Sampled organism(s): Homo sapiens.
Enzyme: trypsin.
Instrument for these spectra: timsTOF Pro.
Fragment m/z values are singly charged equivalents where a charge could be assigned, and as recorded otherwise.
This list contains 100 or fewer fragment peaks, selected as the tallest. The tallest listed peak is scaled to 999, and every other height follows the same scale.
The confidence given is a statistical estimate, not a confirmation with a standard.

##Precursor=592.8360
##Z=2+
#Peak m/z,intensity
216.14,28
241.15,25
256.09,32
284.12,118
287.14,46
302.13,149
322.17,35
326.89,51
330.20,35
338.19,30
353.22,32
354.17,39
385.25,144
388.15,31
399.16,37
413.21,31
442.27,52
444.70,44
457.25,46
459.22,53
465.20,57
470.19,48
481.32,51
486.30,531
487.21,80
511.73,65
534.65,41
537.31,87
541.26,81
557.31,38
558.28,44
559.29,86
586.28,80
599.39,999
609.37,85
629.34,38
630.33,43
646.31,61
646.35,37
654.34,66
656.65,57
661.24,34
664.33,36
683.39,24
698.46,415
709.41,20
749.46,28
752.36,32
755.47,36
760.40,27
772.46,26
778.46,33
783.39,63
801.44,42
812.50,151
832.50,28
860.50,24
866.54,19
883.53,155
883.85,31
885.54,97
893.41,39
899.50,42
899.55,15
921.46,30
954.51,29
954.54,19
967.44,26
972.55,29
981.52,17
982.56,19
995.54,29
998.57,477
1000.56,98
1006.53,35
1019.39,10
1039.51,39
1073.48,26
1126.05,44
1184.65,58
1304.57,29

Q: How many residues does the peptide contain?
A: Residues: 11.

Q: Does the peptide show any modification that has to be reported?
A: Modifications to report: none.

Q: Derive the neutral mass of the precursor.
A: Neutral mass = 2 × (m/z − 1.00728) = 1183.657 Da.

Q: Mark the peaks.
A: 385.25: y3; 486.30: y4; 599.39: y5; 698.46: y6; 812.50: y7; 883.53: y8; 442.27: y8++; 998.57: y9; 302.13: b3; 487.21: b5; 586.28: b6; 981.52: y9-NH3; 284.12: b3-H2O; 470.19: b5-NH3; 783.39: b8-NH3; 459.22: a5

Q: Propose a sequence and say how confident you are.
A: SVDANVLTPIR 0.99

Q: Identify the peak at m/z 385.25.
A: m/z 385.25 is assigned as y3, that is, the last 3 residues (PIR), charge 1+.

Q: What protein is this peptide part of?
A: Podocan (PODN, Q7Z5L7), residues 323 to 333.

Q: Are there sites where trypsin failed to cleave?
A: No missed cleavages.